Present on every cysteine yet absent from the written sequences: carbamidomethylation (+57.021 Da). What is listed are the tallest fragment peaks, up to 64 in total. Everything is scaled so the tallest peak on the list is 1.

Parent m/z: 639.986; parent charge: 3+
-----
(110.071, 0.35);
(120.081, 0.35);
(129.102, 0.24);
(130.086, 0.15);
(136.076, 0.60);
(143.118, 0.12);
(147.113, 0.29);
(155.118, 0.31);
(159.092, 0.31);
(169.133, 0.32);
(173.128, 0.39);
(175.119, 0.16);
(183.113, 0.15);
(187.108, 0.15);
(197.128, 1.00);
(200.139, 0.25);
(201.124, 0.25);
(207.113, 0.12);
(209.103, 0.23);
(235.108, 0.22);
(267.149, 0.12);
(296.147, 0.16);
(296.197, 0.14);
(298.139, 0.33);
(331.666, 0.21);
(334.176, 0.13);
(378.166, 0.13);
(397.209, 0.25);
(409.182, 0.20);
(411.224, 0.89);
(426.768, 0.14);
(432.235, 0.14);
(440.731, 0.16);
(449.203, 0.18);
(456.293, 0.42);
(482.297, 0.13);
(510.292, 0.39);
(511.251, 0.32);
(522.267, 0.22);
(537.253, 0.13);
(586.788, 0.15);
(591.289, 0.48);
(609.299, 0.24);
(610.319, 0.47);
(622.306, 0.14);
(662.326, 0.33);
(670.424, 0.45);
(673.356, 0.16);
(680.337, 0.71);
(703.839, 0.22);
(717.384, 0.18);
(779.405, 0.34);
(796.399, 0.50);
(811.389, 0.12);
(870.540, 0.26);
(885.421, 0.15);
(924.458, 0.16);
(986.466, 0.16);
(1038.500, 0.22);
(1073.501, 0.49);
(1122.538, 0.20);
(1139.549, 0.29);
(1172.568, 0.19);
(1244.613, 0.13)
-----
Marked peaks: y(1) = 147.113 | y(3) = 397.209 | y(4) = 511.251 | y(5) = 610.319 | y(6) = 796.399 | y(7) = 924.458 | y(8) = 1038.500 | y(9) = 1139.549 | b(2) = 209.103 | b(4) = 409.182 | b(5) = 522.267 | b(6) = 609.299 | b(7) = 680.337 | b(8) = 779.405 | b(9)²⁺ = 440.731 | y(1)-H2O = 129.102 | y(1)-NH3 = 130.086 | y(14)-NH3²⁺ = 811.389 | b(6)-H2O = 591.289 | b(6)-H2O²⁺ = 296.147 | b(7)-H2O = 662.326 | b(7)-H2O²⁺ = 331.666 | IS-CO internal = 173.128 | IS-H2O internal = 183.113 | IS internal = 201.124 | imm(H) = 110.071 | imm(Y) = 136.076 | imm(W) = 159.092
Candidate: HAAEISAVTNQWVNSYK - 0.99
PTMs: none
Explained intensity: 48%
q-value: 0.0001
Observed mass: 1916.936 Da

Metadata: Peptides were produced with trypsin as the protease. Note that the data were acquired on Orbitrap Exploris 480 with HCD fragmentation.